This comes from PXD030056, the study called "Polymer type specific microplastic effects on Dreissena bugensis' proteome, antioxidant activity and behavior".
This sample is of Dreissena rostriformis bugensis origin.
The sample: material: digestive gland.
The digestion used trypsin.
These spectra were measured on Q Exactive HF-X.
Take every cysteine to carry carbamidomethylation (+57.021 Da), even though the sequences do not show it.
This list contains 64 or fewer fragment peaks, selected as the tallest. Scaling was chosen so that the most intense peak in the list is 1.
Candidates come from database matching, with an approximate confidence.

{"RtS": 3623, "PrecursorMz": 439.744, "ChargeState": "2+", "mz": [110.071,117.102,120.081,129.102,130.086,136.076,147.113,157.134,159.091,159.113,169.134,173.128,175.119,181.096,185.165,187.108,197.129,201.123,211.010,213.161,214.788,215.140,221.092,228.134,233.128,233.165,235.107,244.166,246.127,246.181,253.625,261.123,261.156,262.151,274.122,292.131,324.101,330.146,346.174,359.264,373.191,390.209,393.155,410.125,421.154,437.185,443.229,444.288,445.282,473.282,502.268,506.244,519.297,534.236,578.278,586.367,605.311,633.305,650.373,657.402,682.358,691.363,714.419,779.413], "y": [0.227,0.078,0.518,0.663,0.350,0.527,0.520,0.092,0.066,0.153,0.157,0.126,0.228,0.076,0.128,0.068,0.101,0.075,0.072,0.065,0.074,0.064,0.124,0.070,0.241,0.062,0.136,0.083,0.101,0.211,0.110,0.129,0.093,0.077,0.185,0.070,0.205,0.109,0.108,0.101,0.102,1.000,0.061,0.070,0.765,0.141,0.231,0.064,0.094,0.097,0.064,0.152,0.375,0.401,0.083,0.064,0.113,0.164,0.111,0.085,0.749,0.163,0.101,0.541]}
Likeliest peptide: VPYCIVK
Confidence: high, 99%
PTMs: only the fixed ones; Elemental formula: C41H67N9O10S; Calculated monoisotopic mass: 877.4732 Da; Intensity explained: 57%; Backbone bonds with an ion: 6 of 6; Protein: 60S ribosomal protein L7a (DPMN_156138, A0A9D4J7A4)
Fragment ions: 147.113 [y1]; 246.181 [y2]; 359.264 [y3]; 519.297 [y4]; 682.358 [y5]; 779.413 [y6]; 390.209 [y6++]; 197.129 [b2]; 633.305 [b5]; 129.102 [y1-H2O]; 130.086 [y1-NH3]; 502.268 [y4-NH3]; 169.134 [a2]; 605.311 [a5]; 373.191 [internal CIV]; 421.154 [internal PYC]; 437.185 [internal YCI]; 534.236 [internal PYCI]; 136.076 [imm(Y)]